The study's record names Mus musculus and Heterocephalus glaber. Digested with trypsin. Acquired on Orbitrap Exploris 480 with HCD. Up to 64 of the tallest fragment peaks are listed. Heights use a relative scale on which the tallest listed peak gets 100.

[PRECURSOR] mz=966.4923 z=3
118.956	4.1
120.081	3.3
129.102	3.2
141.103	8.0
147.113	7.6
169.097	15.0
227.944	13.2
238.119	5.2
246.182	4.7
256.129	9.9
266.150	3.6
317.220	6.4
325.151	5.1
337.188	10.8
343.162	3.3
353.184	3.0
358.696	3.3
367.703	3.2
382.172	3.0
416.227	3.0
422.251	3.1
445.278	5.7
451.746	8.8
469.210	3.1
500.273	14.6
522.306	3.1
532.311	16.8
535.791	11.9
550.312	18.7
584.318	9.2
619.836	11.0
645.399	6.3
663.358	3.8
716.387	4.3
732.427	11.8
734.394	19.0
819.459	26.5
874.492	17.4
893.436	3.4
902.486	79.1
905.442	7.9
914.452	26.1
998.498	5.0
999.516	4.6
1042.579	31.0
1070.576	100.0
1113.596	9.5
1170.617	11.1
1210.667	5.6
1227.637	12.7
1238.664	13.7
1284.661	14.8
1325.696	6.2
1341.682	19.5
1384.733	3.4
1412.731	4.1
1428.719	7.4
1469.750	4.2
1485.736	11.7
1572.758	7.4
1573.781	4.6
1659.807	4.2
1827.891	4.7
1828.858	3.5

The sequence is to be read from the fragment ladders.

The neutral mass is 2896.455 Da for the 3+ precursor at m/z 966.4923.

The y-ion series, read from the C-terminus, with a start of 19.018 (water plus a proton):
y1 147.113: +128.095 = K
y2 246.182: +99.069 = V
y3 317.220: +71.038 = A
y4 445.278: +128.058 = Q
y5 532.311: +87.033 = S
y6 645.399: +113.088 = L/I
y7 732.427: +87.028 = S
y8 819.459: +87.032 = S
y10 1113.596: +294.137 = perhaps F + F
y11 1170.617: +57.021 = G
y12 1227.637: +57.020 = G
y13 1284.661: +57.024 = G
y14 1341.682: +57.021 = G
y15 1428.719: +87.037 = S
y16 1485.736: +57.017 = G
y17 1572.758: +87.022 = S
y18 1659.807: +87.049 = S
y20 1827.891: +168.084 = perhaps A + P (order unknown)
From the last y ion to the intact peptide (MH+): 1069.57 = a stretch that the mass alone does not identify

b ladder, read from the N-terminal end, beginning with a proton (1.007):
b ion 422.251: +421.244 = a stretch that the mass alone does not identify
b ion 550.312: +128.061 = Q
b ion 734.394: +184.082 = perhaps P + S (order unknown)
b ion 902.486: +168.092 = perhaps A + P (order unknown)
b ion 1070.576: +168.090 = perhaps A + P (order unknown)
b ion 1238.664: +168.088 = perhaps A + P (order unknown)
b ion 1325.696: +87.032 = S
b ion 1412.731: +87.035 = S
b ion 1469.750: +57.019 = G

Sequence with mass gaps: (421.244 Da)Q(184.082 Da)(168.092 Da)(168.090 Da)(168.088 Da)SSGSGGGG(294.137 Da)SSLSQAVK. Leu and Ile weigh the same, so both are written L.

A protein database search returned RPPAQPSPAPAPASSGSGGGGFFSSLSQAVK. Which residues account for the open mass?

RPPA weighs 421.244, for the gap of 421.244.
PS weighs 184.085, for the gap of 184.082.
PA weighs 168.090, for the gap of 168.092.
PA weighs 168.090, for the gap of 168.090.
PA weighs 168.090, for the gap of 168.088.
FF weighs 294.137, for the gap of 294.137.
The whole peptide comes to 2896.447 Da, against 2896.455 measured.

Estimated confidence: very strong, 99%
Fragment assignments:
y1: 147.113
y2: 246.182
y3: 317.220
y4: 445.278
y5: 532.311
y6: 645.399
y7: 732.427
y8: 819.459
y10: 1113.596
y11: 1170.617
y12: 1227.637
y13: 1284.661
y14: 1341.682
y15: 1428.719
y16: 1485.736
y17: 1572.758
y18: 1659.807
y20: 1827.891
y20^2+: 914.452
y22^2+: 998.498
b4: 422.251
b5: 550.312
b7: 734.394
b7^2+: 367.703
b8^2+: 416.227
b9: 902.486
b9^2+: 451.746
b10^2+: 500.273
b11: 1070.576
b11^2+: 535.791
b12^2+: 584.318
b13: 1238.664
b13^2+: 619.836
b14: 1325.696
b14^2+: 663.358
b15: 1412.731
b16: 1469.750
y1-H2O: 129.102
y20-H2O^2+: 905.442
b7-H2O: 716.387
b7-H2O^2+: 358.696
a9: 874.492
a11: 1042.579
a13: 1210.667
a15: 1384.733
internal-PA-CO: 141.103
internal-PA: 169.097
internal-SPA-H2O: 238.119
internal-SPA: 256.129
internal-PPA: 266.150
internal-PAPA: 337.188
internal-PASS: 343.162
internal-PSPA: 353.184
internal-FFSS: 469.210
immonium F: 120.081